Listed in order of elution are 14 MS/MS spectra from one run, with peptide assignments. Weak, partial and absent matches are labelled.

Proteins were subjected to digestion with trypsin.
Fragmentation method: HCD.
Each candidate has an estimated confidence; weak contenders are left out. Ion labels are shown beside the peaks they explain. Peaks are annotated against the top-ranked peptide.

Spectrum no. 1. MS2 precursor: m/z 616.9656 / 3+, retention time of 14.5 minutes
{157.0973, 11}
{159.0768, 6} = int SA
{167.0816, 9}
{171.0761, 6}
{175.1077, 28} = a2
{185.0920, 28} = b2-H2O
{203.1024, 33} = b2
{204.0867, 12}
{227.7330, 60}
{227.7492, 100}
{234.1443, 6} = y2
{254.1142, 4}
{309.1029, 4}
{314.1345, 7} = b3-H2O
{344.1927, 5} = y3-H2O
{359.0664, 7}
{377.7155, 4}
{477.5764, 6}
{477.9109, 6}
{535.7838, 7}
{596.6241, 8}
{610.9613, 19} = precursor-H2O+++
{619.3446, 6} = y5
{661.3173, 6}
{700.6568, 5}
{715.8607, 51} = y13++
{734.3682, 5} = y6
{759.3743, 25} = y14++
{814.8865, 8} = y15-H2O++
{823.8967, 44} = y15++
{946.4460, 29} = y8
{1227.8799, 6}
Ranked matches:
- TTESPSATKPDDKEQSK (prob. 90%)
Modifications: none | Elemental formula: C75H125N21O33 | Cleavages seen: 7 of 16 | Observed mass: 1847.875 Da

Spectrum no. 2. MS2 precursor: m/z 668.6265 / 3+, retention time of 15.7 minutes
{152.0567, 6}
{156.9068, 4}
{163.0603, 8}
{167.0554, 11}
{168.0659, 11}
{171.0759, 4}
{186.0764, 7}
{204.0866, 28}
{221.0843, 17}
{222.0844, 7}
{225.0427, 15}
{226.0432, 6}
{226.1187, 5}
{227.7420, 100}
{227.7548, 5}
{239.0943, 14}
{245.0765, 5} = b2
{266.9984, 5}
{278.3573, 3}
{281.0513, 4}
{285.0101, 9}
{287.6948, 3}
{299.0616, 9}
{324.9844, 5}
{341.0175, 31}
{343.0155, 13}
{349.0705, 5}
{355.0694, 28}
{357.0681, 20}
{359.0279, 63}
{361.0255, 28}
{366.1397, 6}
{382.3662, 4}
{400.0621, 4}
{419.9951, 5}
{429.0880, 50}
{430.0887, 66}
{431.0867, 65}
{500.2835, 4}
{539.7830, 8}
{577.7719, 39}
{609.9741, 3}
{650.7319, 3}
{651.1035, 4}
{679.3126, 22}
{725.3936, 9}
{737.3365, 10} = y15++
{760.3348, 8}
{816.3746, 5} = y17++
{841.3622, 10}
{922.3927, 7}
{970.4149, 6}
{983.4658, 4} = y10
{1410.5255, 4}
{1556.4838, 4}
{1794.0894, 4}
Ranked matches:
- DEQSASTSSQASAGDAHQAR (prob. 60%)
- another sequence or form (prob. 40%)
Observed mass: 2002.858 Da

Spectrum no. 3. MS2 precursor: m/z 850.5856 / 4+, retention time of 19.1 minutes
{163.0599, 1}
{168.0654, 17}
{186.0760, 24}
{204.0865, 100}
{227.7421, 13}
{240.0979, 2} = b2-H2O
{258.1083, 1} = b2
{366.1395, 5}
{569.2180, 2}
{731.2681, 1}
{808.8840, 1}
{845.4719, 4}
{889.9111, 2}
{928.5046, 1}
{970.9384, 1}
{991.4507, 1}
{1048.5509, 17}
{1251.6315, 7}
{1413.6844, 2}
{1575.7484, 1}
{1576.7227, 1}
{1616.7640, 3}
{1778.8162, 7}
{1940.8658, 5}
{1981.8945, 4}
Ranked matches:
- EQEC[+57.0215]QQEC[+57.0215]QQESQQESQQESQQEQQGSS (prob. 60%)
- another sequence or form (prob. 40%)
Observed mass: 3398.313 Da

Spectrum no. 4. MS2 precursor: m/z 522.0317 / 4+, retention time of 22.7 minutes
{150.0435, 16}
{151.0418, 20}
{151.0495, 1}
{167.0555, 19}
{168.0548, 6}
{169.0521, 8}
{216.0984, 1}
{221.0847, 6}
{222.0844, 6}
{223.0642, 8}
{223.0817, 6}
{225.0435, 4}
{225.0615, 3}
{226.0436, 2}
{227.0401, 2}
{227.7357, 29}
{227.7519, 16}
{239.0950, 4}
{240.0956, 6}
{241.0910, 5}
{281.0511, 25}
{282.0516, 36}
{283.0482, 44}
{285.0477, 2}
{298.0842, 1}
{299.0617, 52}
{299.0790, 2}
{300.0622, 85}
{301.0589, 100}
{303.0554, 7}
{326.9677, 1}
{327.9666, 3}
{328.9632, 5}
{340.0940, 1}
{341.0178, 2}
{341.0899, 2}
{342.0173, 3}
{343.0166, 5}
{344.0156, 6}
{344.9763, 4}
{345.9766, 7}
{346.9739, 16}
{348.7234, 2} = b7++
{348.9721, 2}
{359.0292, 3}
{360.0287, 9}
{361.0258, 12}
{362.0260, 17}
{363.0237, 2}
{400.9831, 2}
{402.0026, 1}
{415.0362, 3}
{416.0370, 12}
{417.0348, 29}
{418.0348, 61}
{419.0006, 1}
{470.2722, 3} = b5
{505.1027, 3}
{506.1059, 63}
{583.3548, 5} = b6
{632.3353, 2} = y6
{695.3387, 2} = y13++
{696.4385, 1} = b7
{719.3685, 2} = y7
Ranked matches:
- KAAAQLLQSQAQQSGAQQTK (prob. 90%)
Modifications: none | Elemental formula: C86H149N29O31 | Cleavages seen: 5 of 19 | Observed mass: 2084.098 Da

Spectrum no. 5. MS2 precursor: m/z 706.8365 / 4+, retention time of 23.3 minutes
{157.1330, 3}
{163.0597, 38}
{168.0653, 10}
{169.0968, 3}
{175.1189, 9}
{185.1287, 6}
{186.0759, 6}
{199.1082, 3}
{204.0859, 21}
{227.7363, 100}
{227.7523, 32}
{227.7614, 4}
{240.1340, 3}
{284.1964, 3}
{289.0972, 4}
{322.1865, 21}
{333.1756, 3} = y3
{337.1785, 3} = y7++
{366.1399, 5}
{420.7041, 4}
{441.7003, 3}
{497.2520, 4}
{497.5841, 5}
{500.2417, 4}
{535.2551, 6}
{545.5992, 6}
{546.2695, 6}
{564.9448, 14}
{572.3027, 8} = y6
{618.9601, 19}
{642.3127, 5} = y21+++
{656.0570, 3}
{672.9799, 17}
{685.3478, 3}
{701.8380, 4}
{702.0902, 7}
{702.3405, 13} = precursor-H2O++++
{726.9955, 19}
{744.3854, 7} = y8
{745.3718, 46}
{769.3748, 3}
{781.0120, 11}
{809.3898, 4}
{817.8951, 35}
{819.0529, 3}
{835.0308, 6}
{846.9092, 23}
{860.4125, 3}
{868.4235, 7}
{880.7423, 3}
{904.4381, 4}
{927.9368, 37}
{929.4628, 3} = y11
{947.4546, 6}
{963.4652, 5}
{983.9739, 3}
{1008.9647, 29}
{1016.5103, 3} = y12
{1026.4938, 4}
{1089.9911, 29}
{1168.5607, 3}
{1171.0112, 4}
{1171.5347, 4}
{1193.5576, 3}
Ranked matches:
- EELQANGSAPAADKEEPASGGAATPAAADK (prob. 90%)
Modifications: none | Elemental formula: C116H186N34O48 | Cleavages seen: 7 of 29 | Observed mass: 2823.317 Da

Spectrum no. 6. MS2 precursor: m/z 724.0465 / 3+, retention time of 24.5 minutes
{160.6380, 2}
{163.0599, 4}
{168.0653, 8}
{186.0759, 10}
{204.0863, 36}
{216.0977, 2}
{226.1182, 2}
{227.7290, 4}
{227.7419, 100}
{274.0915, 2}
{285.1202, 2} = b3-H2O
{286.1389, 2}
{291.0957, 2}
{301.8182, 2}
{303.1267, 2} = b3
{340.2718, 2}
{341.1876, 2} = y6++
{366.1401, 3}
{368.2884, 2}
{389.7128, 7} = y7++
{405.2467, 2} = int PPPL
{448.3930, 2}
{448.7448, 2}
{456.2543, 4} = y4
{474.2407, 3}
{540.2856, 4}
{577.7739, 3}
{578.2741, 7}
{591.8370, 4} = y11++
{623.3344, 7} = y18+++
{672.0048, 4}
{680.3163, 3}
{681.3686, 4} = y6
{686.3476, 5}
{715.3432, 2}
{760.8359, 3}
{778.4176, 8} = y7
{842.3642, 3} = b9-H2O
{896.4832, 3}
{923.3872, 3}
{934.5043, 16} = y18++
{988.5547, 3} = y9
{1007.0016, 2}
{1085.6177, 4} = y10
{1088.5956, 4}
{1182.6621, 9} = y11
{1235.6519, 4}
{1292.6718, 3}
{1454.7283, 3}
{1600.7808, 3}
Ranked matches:
- SSQPGTSQSKPPPLPPQPPSR (prob. 90%)
Modifications: none | Elemental formula: C94H152N28O31 | Cleavages seen: 7 of 20 | Observed mass: 2169.118 Da

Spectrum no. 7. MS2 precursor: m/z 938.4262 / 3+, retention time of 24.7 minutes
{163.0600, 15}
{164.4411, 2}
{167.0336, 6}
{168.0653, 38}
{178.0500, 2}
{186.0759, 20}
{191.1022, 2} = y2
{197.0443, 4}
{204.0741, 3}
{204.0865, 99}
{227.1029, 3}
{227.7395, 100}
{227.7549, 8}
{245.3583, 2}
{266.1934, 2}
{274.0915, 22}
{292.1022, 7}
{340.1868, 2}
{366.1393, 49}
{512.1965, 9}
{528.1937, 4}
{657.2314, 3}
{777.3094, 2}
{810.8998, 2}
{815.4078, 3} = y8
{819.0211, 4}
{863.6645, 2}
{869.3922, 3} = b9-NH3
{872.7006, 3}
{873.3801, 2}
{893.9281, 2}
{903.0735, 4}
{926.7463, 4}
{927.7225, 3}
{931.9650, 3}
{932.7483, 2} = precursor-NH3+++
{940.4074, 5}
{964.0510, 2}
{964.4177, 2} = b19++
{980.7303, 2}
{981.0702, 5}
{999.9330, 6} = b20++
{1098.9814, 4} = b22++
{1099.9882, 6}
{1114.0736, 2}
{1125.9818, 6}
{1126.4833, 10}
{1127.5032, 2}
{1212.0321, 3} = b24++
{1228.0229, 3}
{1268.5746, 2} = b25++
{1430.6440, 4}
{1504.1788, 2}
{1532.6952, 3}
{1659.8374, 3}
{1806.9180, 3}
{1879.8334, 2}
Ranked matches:
- KESTPATNGC[+57.0215]TGDANGHTQAPTPELSTA (prob. 60%)
- another sequence or form (prob. 40%)
Observed mass: 2812.257 Da

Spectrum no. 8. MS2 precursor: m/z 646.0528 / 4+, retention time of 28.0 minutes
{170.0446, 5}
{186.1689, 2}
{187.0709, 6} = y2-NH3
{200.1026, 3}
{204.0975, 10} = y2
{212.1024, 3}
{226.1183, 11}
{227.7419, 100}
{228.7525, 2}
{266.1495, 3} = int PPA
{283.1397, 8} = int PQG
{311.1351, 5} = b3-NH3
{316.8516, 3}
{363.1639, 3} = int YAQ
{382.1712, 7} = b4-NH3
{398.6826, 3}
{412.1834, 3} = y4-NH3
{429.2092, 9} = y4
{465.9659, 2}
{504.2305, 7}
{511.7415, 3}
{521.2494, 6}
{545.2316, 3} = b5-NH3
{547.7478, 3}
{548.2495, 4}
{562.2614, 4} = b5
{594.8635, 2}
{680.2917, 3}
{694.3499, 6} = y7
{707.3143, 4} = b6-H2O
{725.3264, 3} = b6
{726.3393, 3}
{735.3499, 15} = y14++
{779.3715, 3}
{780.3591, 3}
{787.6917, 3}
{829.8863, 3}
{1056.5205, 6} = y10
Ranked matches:
- QQAAYYAQTSPQGMPQHPPAPQGQ (prob. 90%)
Modifications: none | Elemental formula: C112H165N33O36S | Cleavages seen: 7 of 23 | Observed mass: 2580.182 Da

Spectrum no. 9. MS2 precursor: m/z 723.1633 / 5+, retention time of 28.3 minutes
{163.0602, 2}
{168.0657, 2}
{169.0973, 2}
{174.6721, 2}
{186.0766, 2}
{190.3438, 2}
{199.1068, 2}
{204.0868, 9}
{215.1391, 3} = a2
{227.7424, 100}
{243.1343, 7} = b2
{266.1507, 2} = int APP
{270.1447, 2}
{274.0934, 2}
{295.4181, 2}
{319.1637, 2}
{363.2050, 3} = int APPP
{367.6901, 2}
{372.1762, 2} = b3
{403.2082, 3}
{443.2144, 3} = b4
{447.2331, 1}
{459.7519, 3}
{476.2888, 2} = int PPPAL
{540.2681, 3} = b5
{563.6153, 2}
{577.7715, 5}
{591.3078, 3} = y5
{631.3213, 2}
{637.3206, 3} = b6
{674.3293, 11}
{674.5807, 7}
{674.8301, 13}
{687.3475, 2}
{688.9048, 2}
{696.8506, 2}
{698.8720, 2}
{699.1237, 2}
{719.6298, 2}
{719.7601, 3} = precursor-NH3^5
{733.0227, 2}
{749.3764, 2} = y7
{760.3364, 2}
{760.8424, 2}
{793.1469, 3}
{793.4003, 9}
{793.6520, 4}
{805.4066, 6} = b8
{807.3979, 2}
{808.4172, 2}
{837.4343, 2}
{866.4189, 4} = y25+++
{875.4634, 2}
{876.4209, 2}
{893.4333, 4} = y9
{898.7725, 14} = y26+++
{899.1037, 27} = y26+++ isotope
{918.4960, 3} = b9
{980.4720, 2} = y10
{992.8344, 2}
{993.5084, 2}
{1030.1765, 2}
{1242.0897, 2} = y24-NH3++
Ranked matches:
- LEEAPPPALPPPPRPVPDKDTSNESSSGSATQNTK (prob. 90%)
Modifications: none | Elemental formula: C154H247N43O57 | Cleavages seen: 12 of 34 | Observed mass: 3610.780 Da

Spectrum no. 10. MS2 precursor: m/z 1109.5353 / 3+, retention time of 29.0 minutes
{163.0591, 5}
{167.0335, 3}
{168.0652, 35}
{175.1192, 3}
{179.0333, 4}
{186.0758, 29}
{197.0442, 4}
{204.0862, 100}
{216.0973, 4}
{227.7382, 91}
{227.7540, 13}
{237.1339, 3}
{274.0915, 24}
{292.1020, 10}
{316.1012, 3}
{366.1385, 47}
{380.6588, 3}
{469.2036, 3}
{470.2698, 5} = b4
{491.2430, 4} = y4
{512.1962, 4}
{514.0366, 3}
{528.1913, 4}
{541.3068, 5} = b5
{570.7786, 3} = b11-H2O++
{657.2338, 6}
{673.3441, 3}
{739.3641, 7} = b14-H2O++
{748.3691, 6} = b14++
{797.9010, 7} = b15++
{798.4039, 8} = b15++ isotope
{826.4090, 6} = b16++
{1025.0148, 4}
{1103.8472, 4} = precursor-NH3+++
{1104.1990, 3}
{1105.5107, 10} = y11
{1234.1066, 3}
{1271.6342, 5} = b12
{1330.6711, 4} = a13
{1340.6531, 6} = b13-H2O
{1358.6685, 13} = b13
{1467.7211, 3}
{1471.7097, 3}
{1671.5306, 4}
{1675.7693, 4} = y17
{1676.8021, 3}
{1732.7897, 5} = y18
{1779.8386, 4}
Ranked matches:
- RLAEAPSC[+57.0215]SVSISHVGPIADSSPAGSSSQSQEK (prob. 90%)
Modifications: carbamidomethylation on C8 | Elemental formula: C136H224N42O53S | Cleavages seen: 9 of 32 | Observed mass: 3325.584 Da

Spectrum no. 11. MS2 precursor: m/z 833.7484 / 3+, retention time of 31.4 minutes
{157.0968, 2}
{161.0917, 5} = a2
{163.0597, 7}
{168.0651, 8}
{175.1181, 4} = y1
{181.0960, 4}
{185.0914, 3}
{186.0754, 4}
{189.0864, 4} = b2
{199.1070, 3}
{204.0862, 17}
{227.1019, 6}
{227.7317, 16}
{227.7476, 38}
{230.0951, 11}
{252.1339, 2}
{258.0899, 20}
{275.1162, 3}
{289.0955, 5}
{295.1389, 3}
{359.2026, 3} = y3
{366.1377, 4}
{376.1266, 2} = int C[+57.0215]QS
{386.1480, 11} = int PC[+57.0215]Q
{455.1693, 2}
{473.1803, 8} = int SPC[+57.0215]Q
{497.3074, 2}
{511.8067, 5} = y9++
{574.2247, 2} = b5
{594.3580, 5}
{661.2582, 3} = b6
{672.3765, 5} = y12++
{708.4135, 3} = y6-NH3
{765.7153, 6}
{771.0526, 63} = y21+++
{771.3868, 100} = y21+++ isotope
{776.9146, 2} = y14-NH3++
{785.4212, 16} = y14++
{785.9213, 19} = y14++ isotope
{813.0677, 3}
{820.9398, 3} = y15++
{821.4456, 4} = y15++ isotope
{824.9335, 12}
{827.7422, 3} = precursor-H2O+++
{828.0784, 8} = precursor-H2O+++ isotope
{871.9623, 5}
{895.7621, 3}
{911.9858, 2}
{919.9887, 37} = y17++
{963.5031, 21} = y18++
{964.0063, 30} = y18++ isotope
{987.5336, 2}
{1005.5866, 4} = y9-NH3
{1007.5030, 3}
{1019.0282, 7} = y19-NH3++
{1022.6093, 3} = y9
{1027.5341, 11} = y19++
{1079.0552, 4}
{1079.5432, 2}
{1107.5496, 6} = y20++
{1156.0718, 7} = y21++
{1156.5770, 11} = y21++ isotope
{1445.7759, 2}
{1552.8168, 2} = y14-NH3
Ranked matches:
- TSPC[+57.0215]QSPTAPEYSAPSLPIRPSR (prob. 99%)
Modifications: carbamidomethylation on C4 | Elemental formula: C107H171N31O36S | Cleavages seen: 11 of 22 | Observed mass: 2498.223 Da

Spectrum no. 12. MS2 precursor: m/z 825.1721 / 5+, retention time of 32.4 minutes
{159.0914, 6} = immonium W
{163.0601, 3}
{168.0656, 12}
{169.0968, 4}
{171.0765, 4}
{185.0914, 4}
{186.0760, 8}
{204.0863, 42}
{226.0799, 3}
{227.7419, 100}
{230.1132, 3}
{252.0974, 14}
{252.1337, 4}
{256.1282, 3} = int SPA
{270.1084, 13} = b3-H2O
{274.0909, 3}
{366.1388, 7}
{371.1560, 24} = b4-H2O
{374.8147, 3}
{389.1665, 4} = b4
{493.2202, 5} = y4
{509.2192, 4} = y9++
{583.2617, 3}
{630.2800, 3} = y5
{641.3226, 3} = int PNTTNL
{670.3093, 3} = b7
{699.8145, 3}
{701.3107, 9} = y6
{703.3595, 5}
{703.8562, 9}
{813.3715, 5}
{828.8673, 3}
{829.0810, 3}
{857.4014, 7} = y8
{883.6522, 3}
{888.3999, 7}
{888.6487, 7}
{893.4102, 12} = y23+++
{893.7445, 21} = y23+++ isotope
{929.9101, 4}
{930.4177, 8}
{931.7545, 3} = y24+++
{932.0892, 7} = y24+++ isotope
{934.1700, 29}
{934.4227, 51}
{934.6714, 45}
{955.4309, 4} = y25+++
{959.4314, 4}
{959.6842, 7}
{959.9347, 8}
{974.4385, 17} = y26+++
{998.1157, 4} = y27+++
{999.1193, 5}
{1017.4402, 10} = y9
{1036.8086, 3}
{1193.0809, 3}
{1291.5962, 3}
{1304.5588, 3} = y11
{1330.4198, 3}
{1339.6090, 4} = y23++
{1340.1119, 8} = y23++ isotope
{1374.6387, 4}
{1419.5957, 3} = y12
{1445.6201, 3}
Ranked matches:
- [+42.0106]-ASSTPSPATSSNAGADPNTTNLRPTTYDTWC[+57.0215]GVAHGC[+57.0215]TR (prob. 90%)
Modifications: acetylation on the N-terminus, carbamidomethylation on C31 and carbamidomethylation on C37 | Elemental formula: C169H261N53O64S2 | Cleavages seen: 14 of 38 | Observed mass: 4120.824 Da

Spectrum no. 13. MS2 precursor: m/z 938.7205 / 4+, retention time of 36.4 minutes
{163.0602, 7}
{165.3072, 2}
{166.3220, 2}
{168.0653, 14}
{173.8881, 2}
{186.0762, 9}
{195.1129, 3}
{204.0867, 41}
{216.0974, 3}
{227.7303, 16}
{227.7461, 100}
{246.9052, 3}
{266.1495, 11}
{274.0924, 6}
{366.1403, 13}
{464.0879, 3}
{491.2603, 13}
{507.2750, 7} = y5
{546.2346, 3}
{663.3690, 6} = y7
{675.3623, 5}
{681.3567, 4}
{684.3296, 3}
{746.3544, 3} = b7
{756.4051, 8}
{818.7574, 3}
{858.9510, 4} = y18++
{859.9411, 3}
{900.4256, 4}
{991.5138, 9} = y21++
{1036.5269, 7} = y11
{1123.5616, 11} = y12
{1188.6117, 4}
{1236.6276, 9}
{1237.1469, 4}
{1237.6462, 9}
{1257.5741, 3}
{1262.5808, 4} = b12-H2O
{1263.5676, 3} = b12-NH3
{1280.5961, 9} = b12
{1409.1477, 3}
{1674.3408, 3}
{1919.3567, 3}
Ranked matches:
- SLSC[+57.0215]ANLSTFAQPPPAQPPAPPASQLSGSQTGVSSSVK (prob. 60%)
- another sequence or form (prob. 40%)
Observed mass: 3750.853 Da

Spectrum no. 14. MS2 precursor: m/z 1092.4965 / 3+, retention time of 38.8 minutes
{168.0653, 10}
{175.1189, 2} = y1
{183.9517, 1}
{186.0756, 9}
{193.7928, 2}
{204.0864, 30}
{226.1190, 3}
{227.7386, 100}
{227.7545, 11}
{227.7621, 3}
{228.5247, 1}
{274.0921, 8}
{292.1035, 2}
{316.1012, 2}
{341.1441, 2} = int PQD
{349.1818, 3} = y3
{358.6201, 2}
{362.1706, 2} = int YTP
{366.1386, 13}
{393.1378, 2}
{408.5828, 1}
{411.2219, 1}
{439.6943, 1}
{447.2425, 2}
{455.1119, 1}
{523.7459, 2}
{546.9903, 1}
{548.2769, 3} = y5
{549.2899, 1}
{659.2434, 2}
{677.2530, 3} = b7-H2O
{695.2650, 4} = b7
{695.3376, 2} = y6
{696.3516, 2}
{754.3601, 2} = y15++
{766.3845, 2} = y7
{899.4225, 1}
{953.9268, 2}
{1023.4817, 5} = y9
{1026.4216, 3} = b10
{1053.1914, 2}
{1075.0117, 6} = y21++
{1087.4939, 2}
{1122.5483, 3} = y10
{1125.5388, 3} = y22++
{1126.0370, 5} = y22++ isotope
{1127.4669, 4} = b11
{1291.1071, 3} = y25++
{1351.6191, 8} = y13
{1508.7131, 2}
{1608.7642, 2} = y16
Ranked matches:
- STSAC[+57.0215]STPAYTPQDSLTGVGGDVQEAFAQSSR (prob. 90%)
Modifications: carbamidomethylation on C5 | Elemental formula: C135H211N39O54S | Cleavages seen: 13 of 31 | Observed mass: 3274.468 Da